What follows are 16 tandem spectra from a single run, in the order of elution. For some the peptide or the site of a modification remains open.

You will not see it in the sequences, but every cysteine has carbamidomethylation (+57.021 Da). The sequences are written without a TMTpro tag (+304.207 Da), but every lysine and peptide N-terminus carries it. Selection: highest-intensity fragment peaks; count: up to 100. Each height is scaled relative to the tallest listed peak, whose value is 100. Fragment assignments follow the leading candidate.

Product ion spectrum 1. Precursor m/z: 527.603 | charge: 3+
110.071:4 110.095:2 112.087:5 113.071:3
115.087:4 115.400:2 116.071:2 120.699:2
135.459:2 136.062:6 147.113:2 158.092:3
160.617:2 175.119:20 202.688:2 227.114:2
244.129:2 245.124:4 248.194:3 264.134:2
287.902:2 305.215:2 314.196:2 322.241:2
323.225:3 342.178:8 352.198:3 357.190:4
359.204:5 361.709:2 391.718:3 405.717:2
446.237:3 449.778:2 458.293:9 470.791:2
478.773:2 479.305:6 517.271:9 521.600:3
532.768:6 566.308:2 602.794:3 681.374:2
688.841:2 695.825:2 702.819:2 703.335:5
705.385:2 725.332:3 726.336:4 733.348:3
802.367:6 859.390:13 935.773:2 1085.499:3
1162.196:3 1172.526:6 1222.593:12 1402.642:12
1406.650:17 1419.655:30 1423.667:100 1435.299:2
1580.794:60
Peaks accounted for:
112.087 immonium R-NH3
158.092 y1-NH3
175.119 y1
245.124 y2-NH3
305.215 tag ion
342.178 y3-NH3
359.204 y3
361.709 b4 2+
446.237 y4
517.271 y5
521.600 parent-H2O 3+
532.768 b8 2+
566.308 b3
602.794 b10-H2O 2+
705.385 b4-NH3
733.348 y7
802.367 y8
859.390 y9
1085.499 y11-NH3
1172.526 y12-NH3
1222.593 b10
1580.794 parent
Assignment: SSSRGS[Dehydrated]SEASPSR
Estimated probability: 85%

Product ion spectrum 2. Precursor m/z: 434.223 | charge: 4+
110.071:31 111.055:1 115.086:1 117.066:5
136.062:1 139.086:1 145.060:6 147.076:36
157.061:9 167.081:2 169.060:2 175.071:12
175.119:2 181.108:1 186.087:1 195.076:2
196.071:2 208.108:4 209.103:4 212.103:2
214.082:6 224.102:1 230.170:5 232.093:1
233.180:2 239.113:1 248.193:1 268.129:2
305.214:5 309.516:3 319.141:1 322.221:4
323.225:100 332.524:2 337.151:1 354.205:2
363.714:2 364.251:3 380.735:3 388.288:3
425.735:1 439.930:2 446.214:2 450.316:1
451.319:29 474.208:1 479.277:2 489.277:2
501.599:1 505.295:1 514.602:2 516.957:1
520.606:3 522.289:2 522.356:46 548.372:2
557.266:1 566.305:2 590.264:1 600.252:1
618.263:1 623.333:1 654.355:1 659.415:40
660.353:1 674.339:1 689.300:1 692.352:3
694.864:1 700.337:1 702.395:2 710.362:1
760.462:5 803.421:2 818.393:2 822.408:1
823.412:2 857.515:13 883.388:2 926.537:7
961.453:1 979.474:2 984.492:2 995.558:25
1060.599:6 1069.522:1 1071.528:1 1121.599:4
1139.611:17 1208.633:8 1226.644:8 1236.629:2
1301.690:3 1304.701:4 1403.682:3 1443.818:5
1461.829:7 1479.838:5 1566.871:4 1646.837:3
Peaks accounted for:
110.071 immonium H
214.082 SGS-H2O internal
232.093 SGS internal
305.214 tag ion
364.251 a1
380.735 y4 2+
451.319 y1
479.277 b2
522.356 y2
623.333 b4
659.415 y3
692.352 b5-H2O
710.362 b5
760.462 y4
857.515 y5
926.537 y6-H3PO4
Assignment: SSGSSS[Phospho]PTHAK
Estimated probability: 98%

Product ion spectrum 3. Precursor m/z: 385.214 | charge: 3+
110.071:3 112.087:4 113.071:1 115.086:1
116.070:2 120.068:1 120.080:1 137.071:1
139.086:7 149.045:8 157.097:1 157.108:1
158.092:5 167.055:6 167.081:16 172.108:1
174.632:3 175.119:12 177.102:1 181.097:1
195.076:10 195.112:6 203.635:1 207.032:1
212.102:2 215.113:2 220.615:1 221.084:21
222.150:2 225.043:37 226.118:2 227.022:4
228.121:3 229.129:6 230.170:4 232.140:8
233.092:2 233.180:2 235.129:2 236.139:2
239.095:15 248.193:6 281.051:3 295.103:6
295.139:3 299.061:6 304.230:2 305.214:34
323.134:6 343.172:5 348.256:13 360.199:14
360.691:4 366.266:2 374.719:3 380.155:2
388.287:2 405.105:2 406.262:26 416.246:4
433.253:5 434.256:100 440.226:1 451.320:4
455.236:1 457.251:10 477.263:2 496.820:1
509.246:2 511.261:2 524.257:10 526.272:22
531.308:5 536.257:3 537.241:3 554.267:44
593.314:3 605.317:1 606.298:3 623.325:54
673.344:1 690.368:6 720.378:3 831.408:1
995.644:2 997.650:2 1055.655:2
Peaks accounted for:
112.087 immonium R-NH3
139.086 PS[Dehydrated]-CO internal
157.108 y1-H2O
158.092 y1-NH3
167.081 PS[Dehydrated] internal
175.119 y1
195.112 PP internal
215.113 y2-NH3
220.615 y4-NH3 2+
226.118 PQ internal
229.129 y4 2+
232.140 y2
295.139 S[Dehydrated]PQ internal
305.214 tag ion
343.172 y3-NH3
360.199 y3
360.691 y7 2+
406.262 a1
434.256 b1
440.226 y4-NH3
457.251 y4
509.246 y5-NH3
526.272 y5
531.308 b2
605.317 y6-H2O
606.298 y6-NH3
623.325 y6
720.378 y7
Assignment: EPPS[Dehydrated]PQGR
Estimated probability: 90%

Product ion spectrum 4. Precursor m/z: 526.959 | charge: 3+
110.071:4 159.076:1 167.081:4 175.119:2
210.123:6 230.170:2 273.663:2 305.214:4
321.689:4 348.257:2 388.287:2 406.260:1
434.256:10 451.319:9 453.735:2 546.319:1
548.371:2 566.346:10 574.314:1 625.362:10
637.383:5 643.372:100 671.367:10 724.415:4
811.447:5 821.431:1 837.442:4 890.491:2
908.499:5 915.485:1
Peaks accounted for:
305.214 tag ion
406.260 a1
434.256 b1
451.319 y1
546.319 a3
566.346 y2
574.314 b3
637.383 y3
643.372 a4
671.367 b4
724.415 y4
811.447 y5
837.442 b6-H2O
890.491 y6-H2O
908.499 y6
Assignment: EAS[Dehydrated]PPSSADK
Estimated probability: 85%

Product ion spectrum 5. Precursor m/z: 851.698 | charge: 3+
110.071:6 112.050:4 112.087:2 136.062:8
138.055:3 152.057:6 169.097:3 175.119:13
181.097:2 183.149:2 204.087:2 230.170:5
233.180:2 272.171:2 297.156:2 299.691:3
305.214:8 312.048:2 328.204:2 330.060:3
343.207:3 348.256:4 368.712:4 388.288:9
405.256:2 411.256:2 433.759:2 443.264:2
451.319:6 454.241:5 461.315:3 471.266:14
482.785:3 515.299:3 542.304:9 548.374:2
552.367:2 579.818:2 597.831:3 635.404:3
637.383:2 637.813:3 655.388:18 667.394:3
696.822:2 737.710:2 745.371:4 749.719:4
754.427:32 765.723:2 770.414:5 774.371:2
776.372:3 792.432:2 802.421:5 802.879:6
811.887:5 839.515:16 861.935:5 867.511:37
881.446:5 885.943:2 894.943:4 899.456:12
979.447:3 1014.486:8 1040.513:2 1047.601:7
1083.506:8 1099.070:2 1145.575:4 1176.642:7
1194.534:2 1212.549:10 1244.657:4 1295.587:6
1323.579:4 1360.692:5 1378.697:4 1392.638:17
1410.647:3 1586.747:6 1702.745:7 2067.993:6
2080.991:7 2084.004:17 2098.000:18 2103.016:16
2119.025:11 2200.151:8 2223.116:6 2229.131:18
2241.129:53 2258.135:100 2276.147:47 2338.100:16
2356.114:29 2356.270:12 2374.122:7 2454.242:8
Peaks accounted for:
110.071 immonium H
112.087 immonium R-NH3
175.119 y1
297.156 PAQ internal
299.691 b2 2+
305.214 tag ion
343.207 b3 2+
454.241 y4-NH3
461.315 b1
471.266 y4
482.785 b6-H3PO4 2+
542.304 y5
637.813 b8-H3PO4 2+
655.388 y6
667.394 b3-H2O
754.427 b4-H3PO4
770.414 y7
867.511 b5-H3PO4
881.446 y8-H2O
899.456 y8
1014.486 y9
1083.506 y10-H3PO4
1145.575 b7-H3PO4
1212.549 y11-H3PO4
Assignment: RHSS[Phospho]LPT[Phospho]ES[Phospho]DEDIAPAQR
Estimated probability: 85%
Other candidates: RHS[Phospho]SLPT[Phospho]ES[Phospho]DEDIAPAQR (5%)
The site of the modification is ambiguous.

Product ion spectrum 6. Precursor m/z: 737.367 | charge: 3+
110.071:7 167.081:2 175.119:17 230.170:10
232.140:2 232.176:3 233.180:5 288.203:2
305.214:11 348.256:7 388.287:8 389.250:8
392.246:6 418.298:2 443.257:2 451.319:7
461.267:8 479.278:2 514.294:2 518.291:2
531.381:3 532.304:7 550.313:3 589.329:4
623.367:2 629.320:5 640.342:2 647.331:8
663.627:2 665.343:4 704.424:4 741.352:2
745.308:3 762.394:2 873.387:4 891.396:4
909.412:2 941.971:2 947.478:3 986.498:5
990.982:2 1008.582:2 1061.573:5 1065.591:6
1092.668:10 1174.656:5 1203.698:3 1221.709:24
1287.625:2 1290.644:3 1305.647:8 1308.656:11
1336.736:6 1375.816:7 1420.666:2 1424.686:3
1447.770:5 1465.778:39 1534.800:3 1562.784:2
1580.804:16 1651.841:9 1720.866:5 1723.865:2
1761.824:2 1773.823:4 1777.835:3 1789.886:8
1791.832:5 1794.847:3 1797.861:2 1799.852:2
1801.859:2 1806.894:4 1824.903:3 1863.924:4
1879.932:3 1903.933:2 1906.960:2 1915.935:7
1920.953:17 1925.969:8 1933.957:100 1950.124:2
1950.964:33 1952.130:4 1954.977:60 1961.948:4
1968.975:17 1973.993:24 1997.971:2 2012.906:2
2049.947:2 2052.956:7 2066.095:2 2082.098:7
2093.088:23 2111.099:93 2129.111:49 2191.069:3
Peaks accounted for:
175.119 y1
288.203 y2
305.214 tag ion
389.250 y3
392.246 b1
461.267 b2-H3PO4
518.291 y4
532.304 b3-H3PO4
589.329 y5
647.331 b4-H3PO4
704.424 EAKA internal
745.308 b4
762.394 b9-H3PO4 2+
891.396 b6-H3PO4
1092.668 y7
1203.698 y8-H2O
1221.709 y8
1336.736 y9
1447.770 y10-H2O
1465.778 y10
1562.784 y11-H2O
1580.804 y11
1651.841 y12
1720.866 y13-H3PO4
1723.865 b11-H3PO4
1824.903 b12-H3PO4
Assignment: SS[Phospho]AN[Deamidated]EDEAKAETIR
Estimated probability: 90%

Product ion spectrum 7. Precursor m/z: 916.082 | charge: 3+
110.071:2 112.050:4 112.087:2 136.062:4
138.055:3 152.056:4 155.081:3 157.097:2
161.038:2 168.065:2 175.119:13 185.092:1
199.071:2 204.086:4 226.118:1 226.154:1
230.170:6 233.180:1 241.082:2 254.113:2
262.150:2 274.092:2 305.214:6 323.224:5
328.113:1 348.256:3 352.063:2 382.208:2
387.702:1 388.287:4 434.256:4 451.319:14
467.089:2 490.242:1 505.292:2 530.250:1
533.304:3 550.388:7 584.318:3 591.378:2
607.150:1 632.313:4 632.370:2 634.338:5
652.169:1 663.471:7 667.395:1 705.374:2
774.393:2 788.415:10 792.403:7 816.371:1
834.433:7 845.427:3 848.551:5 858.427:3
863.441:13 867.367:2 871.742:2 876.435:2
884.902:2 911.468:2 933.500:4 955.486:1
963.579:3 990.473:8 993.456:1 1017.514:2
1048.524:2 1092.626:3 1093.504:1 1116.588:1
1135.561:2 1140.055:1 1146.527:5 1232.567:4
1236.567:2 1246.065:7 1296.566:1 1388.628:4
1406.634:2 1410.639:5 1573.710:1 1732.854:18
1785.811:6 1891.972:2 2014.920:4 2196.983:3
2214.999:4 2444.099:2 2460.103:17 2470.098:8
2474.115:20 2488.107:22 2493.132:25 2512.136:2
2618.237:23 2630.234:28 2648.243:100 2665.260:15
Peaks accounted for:
112.087 immonium R-NH3
175.119 y1
226.118 APG internal
305.214 tag ion
382.208 PGVQ internal
434.256 b1
490.242 y3
505.292 b2
530.250 y9-H2O 2+
632.313 y5
634.338 b3
705.374 b4
774.393 b5-H2O
788.415 y6
792.403 b5
816.371 y14-H3PO4 2+
845.427 b6-H2O
863.441 b6
990.473 y8
1017.514 b8
1116.588 b9
1146.527 y10-H3PO4
1785.811 y16-H3PO4
2014.920 y19-H3PO4
2214.999 y21-H3PO4
2474.115 b21-H3PO4
Assignment: EAEASAPGVQEES[Phospho]SSN[Deamidated]RAAWER
Estimated probability: 90%

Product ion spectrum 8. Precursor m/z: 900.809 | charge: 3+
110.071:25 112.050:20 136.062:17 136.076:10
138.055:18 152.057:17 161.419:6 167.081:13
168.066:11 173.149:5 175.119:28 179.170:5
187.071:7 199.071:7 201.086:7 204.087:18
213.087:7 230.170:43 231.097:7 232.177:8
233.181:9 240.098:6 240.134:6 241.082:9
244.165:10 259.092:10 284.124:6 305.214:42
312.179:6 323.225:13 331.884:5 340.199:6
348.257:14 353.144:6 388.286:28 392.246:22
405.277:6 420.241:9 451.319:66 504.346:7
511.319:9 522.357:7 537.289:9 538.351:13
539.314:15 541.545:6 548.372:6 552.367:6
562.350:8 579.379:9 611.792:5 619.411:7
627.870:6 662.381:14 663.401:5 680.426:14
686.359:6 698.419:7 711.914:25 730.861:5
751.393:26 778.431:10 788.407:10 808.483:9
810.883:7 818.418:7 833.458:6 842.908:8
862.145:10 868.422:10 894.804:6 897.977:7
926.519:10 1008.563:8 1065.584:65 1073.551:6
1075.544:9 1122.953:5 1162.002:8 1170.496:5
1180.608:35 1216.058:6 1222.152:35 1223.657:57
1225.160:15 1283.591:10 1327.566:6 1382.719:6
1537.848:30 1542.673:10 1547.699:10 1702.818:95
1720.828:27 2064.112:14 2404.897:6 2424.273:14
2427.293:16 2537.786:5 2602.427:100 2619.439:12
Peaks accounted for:
305.214 tag ion
392.246 b1
451.319 y1
511.319 a2
539.314 b2
562.350 y2-NH3
579.379 y2
627.870 b6 2+
662.381 b7-H3PO4 2+
663.401 y3-NH3
680.426 y3
711.914 b8-H3PO4 2+
751.393 b4
808.483 y4
818.418 b9 2+
833.458 b11-H3PO4 2+
894.804 parent-H2O 3+
897.977 b12-H3PO4 2+
926.519 y12-H3PO4 2+
1008.563 y6
1065.584 y7
1180.608 y8
1537.848 b9-H3PO4
2064.112 y14-H3PO4
Assignment: SFPDKAS[Phospho]VN[Deamidated]GAEQTQK
Estimated probability: 90%

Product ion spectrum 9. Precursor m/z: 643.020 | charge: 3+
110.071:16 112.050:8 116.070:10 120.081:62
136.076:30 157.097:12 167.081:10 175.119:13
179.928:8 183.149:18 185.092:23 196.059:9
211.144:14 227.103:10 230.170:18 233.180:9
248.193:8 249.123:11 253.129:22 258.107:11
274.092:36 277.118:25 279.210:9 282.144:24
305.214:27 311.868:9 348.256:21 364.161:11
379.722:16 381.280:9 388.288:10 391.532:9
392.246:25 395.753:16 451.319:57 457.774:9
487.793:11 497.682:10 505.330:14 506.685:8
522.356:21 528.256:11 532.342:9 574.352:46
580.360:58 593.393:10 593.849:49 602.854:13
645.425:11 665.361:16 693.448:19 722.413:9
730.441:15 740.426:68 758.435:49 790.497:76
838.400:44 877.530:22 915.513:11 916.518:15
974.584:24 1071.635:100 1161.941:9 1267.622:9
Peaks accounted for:
157.097 PS-CO internal
167.081 PS-H2O internal
183.149 PI-CO internal
185.092 PS internal
211.144 PI internal
282.144 PSP internal
305.214 tag ion
392.246 b1
395.753 y4 2+
451.319 y1
487.793 y6 2+
505.330 b2
574.352 b3-H3PO4
580.360 y2
693.448 y3
758.435 b5-H3PO4
790.497 y4
838.400 b5-H2O
877.530 y5
974.584 y6
1071.635 y7
Assignment: SLS[Phospho]PSPPSPIEK
Estimated probability: 98%

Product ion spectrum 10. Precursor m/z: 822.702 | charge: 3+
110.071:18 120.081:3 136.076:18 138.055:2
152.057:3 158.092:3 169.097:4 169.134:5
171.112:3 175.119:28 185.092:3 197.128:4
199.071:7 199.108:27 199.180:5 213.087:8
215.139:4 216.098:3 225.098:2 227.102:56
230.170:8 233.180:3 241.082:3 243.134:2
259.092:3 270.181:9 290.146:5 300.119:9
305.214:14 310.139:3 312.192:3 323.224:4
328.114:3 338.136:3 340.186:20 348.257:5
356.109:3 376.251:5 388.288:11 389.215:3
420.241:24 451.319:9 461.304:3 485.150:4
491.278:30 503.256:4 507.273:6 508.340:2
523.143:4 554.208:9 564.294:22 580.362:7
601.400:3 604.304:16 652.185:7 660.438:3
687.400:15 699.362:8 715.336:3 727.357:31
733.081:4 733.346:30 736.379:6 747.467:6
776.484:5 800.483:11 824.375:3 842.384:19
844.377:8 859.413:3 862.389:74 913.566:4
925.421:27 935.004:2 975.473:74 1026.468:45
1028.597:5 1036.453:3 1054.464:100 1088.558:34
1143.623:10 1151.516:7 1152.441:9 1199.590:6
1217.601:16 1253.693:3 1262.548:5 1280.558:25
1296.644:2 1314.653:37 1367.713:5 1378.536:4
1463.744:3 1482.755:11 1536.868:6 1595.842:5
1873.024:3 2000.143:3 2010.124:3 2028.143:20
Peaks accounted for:
136.076 immonium Y
158.092 y1-NH3
175.119 y1
199.108 EP-CO internal
215.139 EI-CO internal
216.098 TN internal
227.102 EP internal
241.082 EE-H2O internal
243.134 EI internal
259.092 EE internal
290.146 y2
305.214 tag ion
340.186 PEI internal
389.215 y3
420.241 b1
503.256 y4
604.304 y5
715.336 y6-H2O
733.346 y6
824.375 b5-H3PO4
844.377 y7-H2O
862.389 y7
925.421 b6-H3PO4
975.473 y8
1054.464 b7-H3PO4
1088.558 y9
1151.516 b8-H3PO4
1152.441 b7
1199.590 y10-H2O
1217.601 y10
1280.558 b9-H3PO4
1296.644 y11-H2O
1314.653 y11
1378.536 b9
Assignment: N[Deamidated]S[Phospho]GYDTEPEIIEETNVDR
Estimated probability: 90%

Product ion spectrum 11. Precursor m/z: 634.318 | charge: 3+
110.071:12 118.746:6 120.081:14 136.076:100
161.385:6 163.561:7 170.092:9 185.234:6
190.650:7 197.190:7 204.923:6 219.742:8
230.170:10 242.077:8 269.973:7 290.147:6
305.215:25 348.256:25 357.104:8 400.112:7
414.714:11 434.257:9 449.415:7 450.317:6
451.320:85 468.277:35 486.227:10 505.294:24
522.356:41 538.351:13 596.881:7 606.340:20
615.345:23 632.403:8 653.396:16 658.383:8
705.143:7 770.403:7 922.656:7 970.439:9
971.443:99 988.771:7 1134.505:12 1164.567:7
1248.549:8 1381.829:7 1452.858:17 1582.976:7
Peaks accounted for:
120.081 immonium F
136.076 immonium Y
242.077 DS[Dehydrated]G internal
305.215 tag ion
357.104 DS[Dehydrated]GD internal
451.320 y1
468.277 b1
522.356 y2
615.345 b2
653.396 y3
971.443 b6
1134.505 b7
1248.549 b8
Assignment: YFDS[Dehydrated]GDYNMAK
Estimated probability: 75%
Other candidates: YFD[Dehydrated]SGDYNMAK (5%); YFDSGD[Dehydrated]YNMAK (5%)
The site of the modification is ambiguous.

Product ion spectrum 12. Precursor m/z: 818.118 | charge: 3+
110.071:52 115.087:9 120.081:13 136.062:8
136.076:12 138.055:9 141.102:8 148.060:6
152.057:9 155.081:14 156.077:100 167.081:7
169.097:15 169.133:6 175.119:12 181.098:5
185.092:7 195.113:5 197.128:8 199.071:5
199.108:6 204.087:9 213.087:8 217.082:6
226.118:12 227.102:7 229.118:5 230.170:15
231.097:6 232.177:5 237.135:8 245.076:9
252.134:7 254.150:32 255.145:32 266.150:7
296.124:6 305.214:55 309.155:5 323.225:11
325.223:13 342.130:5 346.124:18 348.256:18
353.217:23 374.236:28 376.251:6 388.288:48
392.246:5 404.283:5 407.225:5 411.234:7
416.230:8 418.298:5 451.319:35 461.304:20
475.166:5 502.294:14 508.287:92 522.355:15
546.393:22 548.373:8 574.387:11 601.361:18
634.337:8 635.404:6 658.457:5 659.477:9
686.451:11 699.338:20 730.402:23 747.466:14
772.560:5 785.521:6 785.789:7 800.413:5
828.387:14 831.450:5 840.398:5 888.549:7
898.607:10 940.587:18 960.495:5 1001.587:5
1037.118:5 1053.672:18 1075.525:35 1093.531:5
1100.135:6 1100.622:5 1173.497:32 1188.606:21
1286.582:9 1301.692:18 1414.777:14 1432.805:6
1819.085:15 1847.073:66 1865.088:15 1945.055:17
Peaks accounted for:
110.071 immonium H
155.081 PG internal
156.077 y1
213.087 ET-H2O internal
217.082 ED-CO internal
229.118 VE internal
231.097 ET internal
237.135 y2-H2O
245.076 ED internal
254.150 PGV internal
255.145 y2
305.214 tag ion
346.124 TED internal
353.217 PGVV internal
411.234 y4
475.166 ETED internal
502.294 b2-H3PO4
508.287 y5
546.393 LK internal
601.361 b3-H3PO4
659.477 ILK internal
686.451 KPGV internal
699.338 b3
730.402 b4-H3PO4
772.560 LILK internal
828.387 b4
831.450 b5-H3PO4
940.587 y6
960.495 b6-H3PO4
1053.672 y7
1075.525 b7-H3PO4
1173.497 b7
1188.606 b8-H3PO4
1286.582 b8
1301.692 b9-H3PO4
1414.777 b10-H3PO4
1847.073 b11-H3PO4
1945.055 b11
Assignment: S[Phospho]QVETEDLILKPGVVH
Estimated probability: 99%

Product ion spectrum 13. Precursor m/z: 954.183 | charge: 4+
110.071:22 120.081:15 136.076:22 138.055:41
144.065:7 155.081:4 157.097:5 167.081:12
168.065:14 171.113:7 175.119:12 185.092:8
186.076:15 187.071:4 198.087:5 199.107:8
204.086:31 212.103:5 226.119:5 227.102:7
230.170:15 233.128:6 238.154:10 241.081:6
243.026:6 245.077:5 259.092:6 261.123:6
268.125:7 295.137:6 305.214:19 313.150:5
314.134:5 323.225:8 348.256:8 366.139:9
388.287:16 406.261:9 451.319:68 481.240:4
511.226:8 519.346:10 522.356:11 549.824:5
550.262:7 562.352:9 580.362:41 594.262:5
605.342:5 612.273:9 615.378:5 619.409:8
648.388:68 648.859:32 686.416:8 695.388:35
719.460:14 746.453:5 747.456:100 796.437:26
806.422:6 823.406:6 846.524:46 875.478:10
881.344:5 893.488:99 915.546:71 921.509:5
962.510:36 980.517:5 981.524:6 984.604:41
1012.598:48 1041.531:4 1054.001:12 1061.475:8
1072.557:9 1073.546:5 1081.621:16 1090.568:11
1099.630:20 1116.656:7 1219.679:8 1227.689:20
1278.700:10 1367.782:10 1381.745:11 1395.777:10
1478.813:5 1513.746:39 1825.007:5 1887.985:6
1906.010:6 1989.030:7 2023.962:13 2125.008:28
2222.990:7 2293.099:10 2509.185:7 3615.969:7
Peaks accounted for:
110.071 immonium H
136.076 immonium Y
157.097 PS-CO internal
167.081 PS-H2O internal
171.113 TP-CO internal
185.092 PS internal
199.107 TP internal
233.128 PY-CO internal
245.077 DE internal
261.123 PY internal
305.214 tag ion
313.150 PSQ internal
314.134 PTD internal
366.139 VVS[Phospho] internal
406.261 b1
451.319 y1
519.346 b2
562.352 y2-H2O
580.362 y2
648.388 b3
695.388 y3
719.460 a4
747.456 b4
796.437 y4
846.524 b5
875.478 y5-H2O
893.488 y5
915.546 b6-H3PO4
962.510 y6-H2O
980.517 y6
981.524 y6 isotope
1012.598 b7-H3PO4
1061.475 y16 2+
1090.568 y7-H2O
1099.630 b8-H3PO4
1227.689 b9-H3PO4
1513.746 y10-H2O
2023.962 y16-H3PO4
2125.008 y17-H3PO4
2222.990 y17
Assignment: TLEVVS[Phospho]PSQS[Phospho]VTGS[Phospho]AGHTPYYQSPTDEK
Estimated probability: 40%
Other candidates: TLEVVS[Phospho]PSQSVTGS[Phospho]AGHTPYYQS[Phospho]PTDEK (30%); TLEVVS[Phospho]PS[Phospho]QSVTGSAGHTPYYQS[Phospho]PTDEK (20%)
The site of the modification is ambiguous.

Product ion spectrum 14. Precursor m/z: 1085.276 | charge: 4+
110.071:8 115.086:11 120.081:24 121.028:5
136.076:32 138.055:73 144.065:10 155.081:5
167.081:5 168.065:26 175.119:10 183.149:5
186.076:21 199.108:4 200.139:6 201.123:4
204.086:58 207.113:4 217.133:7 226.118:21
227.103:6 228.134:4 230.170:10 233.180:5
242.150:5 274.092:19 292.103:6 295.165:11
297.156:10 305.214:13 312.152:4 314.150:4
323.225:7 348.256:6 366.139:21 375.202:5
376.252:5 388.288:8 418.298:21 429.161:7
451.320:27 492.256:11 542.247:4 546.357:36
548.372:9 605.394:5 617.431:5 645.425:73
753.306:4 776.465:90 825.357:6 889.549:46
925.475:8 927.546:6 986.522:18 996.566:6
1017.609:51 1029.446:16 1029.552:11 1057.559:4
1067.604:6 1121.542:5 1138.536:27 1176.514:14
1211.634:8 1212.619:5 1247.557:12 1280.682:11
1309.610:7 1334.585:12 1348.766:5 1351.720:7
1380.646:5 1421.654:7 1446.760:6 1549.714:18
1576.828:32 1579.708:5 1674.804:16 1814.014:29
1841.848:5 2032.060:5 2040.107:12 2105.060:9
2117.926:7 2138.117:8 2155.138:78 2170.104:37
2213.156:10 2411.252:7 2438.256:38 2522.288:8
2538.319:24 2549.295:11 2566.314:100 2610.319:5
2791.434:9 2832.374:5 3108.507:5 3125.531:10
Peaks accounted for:
136.076 immonium Y
155.081 GP internal
199.108 PE-CO internal
200.139 QV-CO internal
226.118 QP internal
227.103 PE internal
228.134 QV internal
242.150 IQ internal
295.165 y2
297.156 PQA internal
305.214 tag ion
418.298 b1
429.161 PSED internal
542.247 PSEDI internal
546.357 b2
617.431 a3
645.425 b3
776.465 b4
889.549 b5
927.546 y5
996.566 y6-H2O
1017.609 b6
1067.604 y7-H2O
1674.804 y13-H3PO4
1814.014 b13
2040.107 b15
2138.117 b16-NH3
2155.138 b16
2438.256 b19
2538.319 a20
2549.295 b20-NH3
2566.314 b20
2791.434 b22
Assignment: LQVMIQPSEDIVRPEN[Deamidated]GPEQPQAGS[Phospho]S[Phospho]ASKEAYI
Estimated probability: 90%

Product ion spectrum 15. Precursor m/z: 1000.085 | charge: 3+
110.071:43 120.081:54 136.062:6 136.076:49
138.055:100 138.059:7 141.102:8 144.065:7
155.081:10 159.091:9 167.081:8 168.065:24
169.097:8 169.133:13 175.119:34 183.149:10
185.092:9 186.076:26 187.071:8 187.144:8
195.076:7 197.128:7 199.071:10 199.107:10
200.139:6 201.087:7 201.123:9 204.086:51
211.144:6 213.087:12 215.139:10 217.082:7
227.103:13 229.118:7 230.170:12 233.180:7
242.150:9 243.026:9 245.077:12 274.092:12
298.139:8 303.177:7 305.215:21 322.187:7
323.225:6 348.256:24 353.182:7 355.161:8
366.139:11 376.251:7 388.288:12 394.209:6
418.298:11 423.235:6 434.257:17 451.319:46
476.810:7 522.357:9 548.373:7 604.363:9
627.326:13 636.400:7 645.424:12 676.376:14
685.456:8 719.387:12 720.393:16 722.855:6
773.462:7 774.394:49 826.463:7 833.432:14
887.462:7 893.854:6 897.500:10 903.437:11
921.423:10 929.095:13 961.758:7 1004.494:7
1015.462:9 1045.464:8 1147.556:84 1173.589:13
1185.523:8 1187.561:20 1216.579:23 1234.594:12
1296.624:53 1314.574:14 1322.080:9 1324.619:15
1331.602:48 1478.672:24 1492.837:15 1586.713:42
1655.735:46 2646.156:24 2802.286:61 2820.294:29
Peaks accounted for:
110.071 immonium H
120.081 immonium F
175.119 y1
305.215 tag ion
322.187 y2
423.235 y3
434.257 b1
604.363 b3
627.326 y5
719.387 b4
774.394 y6
833.432 b6
903.437 y7
1004.494 b9
1147.556 y9
1187.561 b12-H3PO4
1216.579 y10-H3PO4
1324.619 b13-H3PO4
1331.602 y11-H3PO4
1478.672 y12-H3PO4
1586.713 b15-H3PO4
Assignment: EGLN[Deamidated]GGGGGGGS[Phospho]HFDS[Phospho]PFEFGFTFR
Estimated probability: 90%

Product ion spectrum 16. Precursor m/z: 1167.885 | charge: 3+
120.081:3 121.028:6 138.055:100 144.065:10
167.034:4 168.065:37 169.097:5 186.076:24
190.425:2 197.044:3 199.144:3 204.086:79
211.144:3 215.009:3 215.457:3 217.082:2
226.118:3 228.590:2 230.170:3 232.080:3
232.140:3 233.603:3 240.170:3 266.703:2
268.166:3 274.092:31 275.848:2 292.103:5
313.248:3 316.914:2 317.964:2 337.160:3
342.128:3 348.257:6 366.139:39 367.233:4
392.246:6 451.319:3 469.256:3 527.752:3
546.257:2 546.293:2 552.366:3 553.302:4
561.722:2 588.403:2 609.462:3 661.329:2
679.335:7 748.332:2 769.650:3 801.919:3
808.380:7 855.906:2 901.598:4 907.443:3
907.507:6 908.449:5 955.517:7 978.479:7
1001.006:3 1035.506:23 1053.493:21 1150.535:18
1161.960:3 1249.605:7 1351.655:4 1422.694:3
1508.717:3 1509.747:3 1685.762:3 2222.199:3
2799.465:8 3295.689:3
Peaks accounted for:
120.081 immonium F
232.140 y2
392.246 b1
661.329 y7-H2O
679.335 y7
808.380 y8
907.443 y9
978.479 y10
1035.506 y11
1053.493 b7-H2O
1150.535 y12
1249.605 y13
Assignment: SPS[Phospho]QSSLPAVVVETFSAT[Phospho]VN[Deamidated]GAVEGSTTTGR
Estimated probability: 90%

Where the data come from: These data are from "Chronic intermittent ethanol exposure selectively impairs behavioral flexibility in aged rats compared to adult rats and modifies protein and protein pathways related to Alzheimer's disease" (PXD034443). The analysed material came from Rattus norvegicus. Recorded for this sample: material: hippocampus; time: aged (70 weeks old at start); extract: phosphopeptide enrichment; tmt mix: ethanol gavage and water gavage rats; fraction: 11. The proteins had been digested by trypsin. Tandem mass spectra were obtained on Q Exactive HF.